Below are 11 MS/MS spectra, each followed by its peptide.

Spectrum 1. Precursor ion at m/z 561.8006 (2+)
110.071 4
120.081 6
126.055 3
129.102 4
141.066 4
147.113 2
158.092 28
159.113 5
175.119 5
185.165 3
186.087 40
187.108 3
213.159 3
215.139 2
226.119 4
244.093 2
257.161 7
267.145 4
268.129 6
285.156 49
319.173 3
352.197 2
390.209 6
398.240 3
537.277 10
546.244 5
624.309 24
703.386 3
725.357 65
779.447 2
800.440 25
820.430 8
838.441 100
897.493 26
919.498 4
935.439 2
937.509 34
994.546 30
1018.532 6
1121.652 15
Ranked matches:
- NAVLTSFASGR (99%)
Measured neutral mass: 1121.587 Da
Labelled peaks: 838.441 y8, 725.357 y7, 285.156 b3, 186.087 b2, 937.509 y9, 158.092 a2, 624.309 y6, 537.277 y5, 820.430 y8-H2O, 257.161 a3, 120.081 imm. F, 390.209 y4, 268.129 b3-NH3, 175.119 y1, 919.498 y9-H2O, 267.145 b3-H2O, 185.165 internal VL-CO, 213.159 internal VL, 398.240 b4, 319.173 y3, 215.139 internal LT

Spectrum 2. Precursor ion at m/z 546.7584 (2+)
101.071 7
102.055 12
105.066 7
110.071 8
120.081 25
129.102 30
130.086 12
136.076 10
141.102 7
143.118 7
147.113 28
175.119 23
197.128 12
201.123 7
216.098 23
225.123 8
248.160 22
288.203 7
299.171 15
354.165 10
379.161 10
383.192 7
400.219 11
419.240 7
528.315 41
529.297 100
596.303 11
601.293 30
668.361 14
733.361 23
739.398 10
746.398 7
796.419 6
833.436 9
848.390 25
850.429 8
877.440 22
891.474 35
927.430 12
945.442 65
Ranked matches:
- FPDHSFGSAK (99%)
Measured neutral mass: 1091.502 Da
Labelled peaks: 945.442 y9, 129.102 y1-H2O, 147.113 y1, 848.390 y8, 120.081 imm. F, 216.098 internal GSA, 733.361 y7, 130.086 y1-NH3, 927.430 y9-H2O, 596.303 y6, 379.161 internal SFGS, 110.071 imm. H, 201.123 y2-NH3

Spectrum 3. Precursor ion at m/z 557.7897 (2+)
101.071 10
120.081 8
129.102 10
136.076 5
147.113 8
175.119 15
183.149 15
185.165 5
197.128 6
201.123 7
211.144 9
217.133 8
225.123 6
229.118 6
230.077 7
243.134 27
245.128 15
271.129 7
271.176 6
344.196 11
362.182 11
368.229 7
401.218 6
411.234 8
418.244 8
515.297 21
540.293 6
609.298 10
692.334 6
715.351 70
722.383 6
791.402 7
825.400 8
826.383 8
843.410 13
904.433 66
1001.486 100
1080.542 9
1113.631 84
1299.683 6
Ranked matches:
- IPPC(+57.02)ISNWK (90%)
Measured neutral mass: 1113.565 Da
Labelled peaks: 1001.486 y8, 904.433 y7, 183.149 a2, 129.102 y1-H2O, 211.144 b2, 147.113 y1

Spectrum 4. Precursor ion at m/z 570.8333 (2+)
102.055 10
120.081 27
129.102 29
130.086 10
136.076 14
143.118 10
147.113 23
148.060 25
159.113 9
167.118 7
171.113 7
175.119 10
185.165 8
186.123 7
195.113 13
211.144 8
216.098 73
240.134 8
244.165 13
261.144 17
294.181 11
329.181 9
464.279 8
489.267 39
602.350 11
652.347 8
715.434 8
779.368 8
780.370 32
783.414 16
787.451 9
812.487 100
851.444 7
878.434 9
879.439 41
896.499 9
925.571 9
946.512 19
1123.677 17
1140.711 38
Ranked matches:
- TNLPIIPSSAK (99%)
Measured neutral mass: 1139.652 Da
Labelled peaks: 812.487 y8, 216.098 b2, 489.267 y5, 129.102 y1-H2O, 147.113 y1, 602.350 y6, 130.086 y1-NH3, 329.181 b3, 925.571 y9, 715.434 y7

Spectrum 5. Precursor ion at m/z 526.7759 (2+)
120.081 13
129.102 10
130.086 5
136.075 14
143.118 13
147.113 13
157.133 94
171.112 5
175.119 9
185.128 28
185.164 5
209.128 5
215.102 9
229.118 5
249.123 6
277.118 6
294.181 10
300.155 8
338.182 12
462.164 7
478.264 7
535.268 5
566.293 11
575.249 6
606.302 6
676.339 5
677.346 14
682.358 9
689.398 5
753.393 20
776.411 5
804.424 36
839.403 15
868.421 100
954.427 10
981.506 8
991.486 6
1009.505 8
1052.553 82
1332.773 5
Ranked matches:
- ALDAM(+15.99)QIFK (99%)
Measured neutral mass: 1051.537 Da
Labelled peaks: 868.421 y7, 157.133 a2, 804.424 y7-CH4SO, 185.128 b2, 753.393 y6, 120.081 imm. F, 147.113 y1, 294.181 y2, 129.102 y1-H2O, 682.358 y5, 981.506 y8, 300.155 b3, 462.164 internal DAM(+15.99)Q, 130.086 y1-NH3, 229.118 internal LD, 689.398 y6-CH4SO

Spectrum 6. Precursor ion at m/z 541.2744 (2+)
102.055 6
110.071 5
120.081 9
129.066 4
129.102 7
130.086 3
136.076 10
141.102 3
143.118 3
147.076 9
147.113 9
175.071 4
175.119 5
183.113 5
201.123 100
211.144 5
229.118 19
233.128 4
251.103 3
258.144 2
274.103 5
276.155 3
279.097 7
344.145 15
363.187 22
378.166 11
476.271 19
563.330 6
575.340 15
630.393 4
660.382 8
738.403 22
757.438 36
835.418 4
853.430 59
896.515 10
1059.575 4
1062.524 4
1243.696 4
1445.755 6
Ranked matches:
- DLDYVISEK (99%)
Measured neutral mass: 1080.534 Da
Labelled peaks: 201.123 a2, 853.430 y7, 738.403 y6, 363.187 y3, 229.118 b2, 476.271 y4, 575.340 y5, 344.145 b3, 378.166 internal DYV, 136.076 imm. Y, 147.113 y1, 129.102 y1-H2O, 279.097 internal DY, 102.055 imm. E, 835.418 y7-H2O, 130.086 y1-NH3, 276.155 y2, 251.103 internal DY-CO, 258.144 y2-H2O

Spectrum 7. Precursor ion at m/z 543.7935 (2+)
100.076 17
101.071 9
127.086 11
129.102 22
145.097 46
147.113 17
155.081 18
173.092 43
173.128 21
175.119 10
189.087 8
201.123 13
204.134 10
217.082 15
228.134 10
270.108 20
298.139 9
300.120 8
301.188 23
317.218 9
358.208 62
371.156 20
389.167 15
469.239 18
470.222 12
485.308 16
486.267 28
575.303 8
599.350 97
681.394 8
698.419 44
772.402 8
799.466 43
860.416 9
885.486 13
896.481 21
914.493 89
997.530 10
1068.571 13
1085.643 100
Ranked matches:
- ATDTVIQGPGK (99%)
Measured neutral mass: 1085.572 Da
Labelled peaks: 599.350 y6, 914.493 y9, 358.208 y4, 145.097 a2, 698.419 y7, 799.466 y8, 173.092 b2, 486.267 y5, 301.188 y3, 129.102 y1-H2O, 896.481 y9-H2O, 173.128 internal TV-CO, 270.108 b3-H2O, 371.156 b4-H2O, 469.239 y5-NH3, 155.081 b2-H2O, 147.113 y1, 217.082 internal TD, 389.167 b4, 201.123 internal TV, 470.222 b5-H2O, 204.134 y2, 997.530 y10-H2O, 101.071 imm. Q, 189.087 internal TD-CO, 681.394 y7-NH3

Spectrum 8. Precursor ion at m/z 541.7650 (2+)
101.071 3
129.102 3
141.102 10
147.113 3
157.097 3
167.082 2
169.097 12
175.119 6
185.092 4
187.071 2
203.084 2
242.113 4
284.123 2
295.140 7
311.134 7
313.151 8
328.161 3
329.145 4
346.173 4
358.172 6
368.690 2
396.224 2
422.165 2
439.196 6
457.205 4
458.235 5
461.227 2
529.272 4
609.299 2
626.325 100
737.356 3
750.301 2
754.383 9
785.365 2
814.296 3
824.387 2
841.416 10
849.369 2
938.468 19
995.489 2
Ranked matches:
- SGPSQPAGPER (99%)
Measured neutral mass: 1081.515 Da
Labelled peaks: 626.325 y6, 938.468 y9, 169.097 internal PA, 841.416 y8, 141.102 internal PA-CO, 754.383 y7, 313.151 internal PSQ, 311.134 b4-H2O, 295.140 internal PSQ-H2O, 175.119 y1, 439.196 b5-H2O, 458.235 y4, 185.092 internal PS, 529.272 y5, 242.113 b3, 457.205 b5, 329.145 b4, 101.071 imm. Q, 737.356 y7-NH3, 157.097 internal PS-CO, 167.082 internal PS-H2O, 461.227 y9-NH3++, 368.690 y7-H2O++, 824.387 y8-NH3, 995.489 y10, 609.299 y6-NH3, 284.123 internal GPE

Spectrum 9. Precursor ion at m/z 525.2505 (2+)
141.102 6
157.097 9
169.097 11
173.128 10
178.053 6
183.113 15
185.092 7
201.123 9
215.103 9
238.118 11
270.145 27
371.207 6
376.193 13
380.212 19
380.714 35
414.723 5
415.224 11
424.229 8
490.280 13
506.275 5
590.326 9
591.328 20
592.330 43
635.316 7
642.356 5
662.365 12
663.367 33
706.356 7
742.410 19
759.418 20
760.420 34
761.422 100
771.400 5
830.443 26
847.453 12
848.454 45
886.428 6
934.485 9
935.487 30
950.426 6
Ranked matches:
- VDEAEALM(+15.99)R (90%)
Measured neutral mass: 1048.486 Da
Labelled peaks: 215.103 b2, 706.356 y6, 635.316 y5, 886.428 y8-CH4SO, 950.426 y8, 642.356 y6-CH4SO, 771.400 y7-CH4SO, 506.275 y4

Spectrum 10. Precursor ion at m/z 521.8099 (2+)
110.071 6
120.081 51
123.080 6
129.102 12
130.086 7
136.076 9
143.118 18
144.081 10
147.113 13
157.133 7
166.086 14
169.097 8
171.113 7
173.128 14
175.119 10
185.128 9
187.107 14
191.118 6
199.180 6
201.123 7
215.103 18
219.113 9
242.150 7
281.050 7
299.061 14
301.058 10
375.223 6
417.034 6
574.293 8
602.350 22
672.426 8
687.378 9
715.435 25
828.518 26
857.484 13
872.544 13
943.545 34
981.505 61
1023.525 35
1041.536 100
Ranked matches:
- VDLLNLVEK (99%)
Source protein: Protein BREAST CANCER SUSCEPTIBILITY 1 homolog (LOC104236241, A0A1U7XC39) | Location: 374-382 | Measured neutral mass: 1041.605 Da
Labelled peaks: 943.545 y8, 828.518 y7, 715.435 y6, 602.350 y5, 215.103 b2, 187.107 a2, 147.113 y1, 129.102 y1-H2O, 130.086 y1-NH3, 375.223 y3

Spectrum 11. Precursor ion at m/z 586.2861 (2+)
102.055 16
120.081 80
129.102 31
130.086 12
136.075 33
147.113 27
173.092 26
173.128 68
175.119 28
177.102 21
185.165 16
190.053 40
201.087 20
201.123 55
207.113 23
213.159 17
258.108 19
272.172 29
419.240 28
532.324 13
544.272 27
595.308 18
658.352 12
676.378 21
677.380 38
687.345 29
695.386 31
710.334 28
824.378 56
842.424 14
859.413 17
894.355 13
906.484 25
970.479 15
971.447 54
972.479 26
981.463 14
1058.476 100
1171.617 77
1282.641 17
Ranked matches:
- ISFNDTFAEK (99%)
Measured neutral mass: 1170.558 Da
Labelled peaks: 1058.476 y9, 120.081 imm. F, 173.128 a2, 824.378 y7, 201.123 b2, 971.447 y8, 129.102 y1-H2O, 710.334 y6, 147.113 y1, 173.092 internal AE-CO, 201.087 internal AE, 595.308 y5, 102.055 imm. E, 130.086 y1-NH3

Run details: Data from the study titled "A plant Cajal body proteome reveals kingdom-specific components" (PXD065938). Material from Nicotiana benthamiana was analysed. Digestion was done with trypsin. The peak lists were processed by MaxQuant, which moves fragments of known charge to their 1+ m/z.